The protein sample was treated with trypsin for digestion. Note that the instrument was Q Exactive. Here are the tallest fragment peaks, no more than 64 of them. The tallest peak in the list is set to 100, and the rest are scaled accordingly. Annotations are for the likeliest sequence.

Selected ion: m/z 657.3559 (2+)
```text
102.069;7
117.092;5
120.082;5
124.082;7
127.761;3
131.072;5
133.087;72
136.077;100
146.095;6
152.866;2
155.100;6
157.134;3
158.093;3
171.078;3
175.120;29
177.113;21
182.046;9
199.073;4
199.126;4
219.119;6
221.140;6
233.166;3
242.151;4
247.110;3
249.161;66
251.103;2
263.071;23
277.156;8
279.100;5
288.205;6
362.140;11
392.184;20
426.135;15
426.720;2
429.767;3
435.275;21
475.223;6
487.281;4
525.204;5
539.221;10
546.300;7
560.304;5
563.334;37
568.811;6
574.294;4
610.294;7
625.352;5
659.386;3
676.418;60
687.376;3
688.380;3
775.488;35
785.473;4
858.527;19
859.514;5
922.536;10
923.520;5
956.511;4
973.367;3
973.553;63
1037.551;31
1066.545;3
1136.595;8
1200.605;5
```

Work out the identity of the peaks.
| m/z | ion |
|---|---|
| 120.082 | Imm-F |
| 136.077 | Imm-Y |
| 158.093 | y1-17 |
| 175.120 | y1 |
| 242.151 | int. LQ |
| 249.161 | a2 |
| 251.103 | int. YD-28 |
| 263.071 | int. DM[Oxidation] |
| 277.156 | b2 |
| 279.100 | int. YD |
| 288.205 | y2 |
| 362.140 | int. DM[Oxidation]V |
| 392.184 | b3 |
| 426.135 | int. YDM[Oxidation] |
| 435.275 | y3 |
| 475.223 | b4-64 |
| 525.204 | int. YDM[Oxidation]V |
| 539.221 | b4 |
| 563.334 | y4 |
| 574.294 | b5-64 |
| 625.352 | parent-64^2 |
| 659.386 | y5-17 |
| 676.418 | y5 |
| 687.376 | b6-64 |
| 775.488 | y6 |
| 858.527 | y7-64 |
| 973.553 | y8-64 |
| 1037.551 | y8 |
| 1200.605 | y9 |

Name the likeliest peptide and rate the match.
- LYDM[Oxidation]VLQFLR, 99%

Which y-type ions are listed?
y1, y2, y3, y4, y5, y6, y8 and y9.

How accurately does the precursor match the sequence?
The calculated value is m/z 657.3497, and the resulting error is +9.4 ppm.

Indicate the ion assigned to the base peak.
At m/z 136.077 the ion is Imm-Y, which denotes the immonium ion of tyrosine.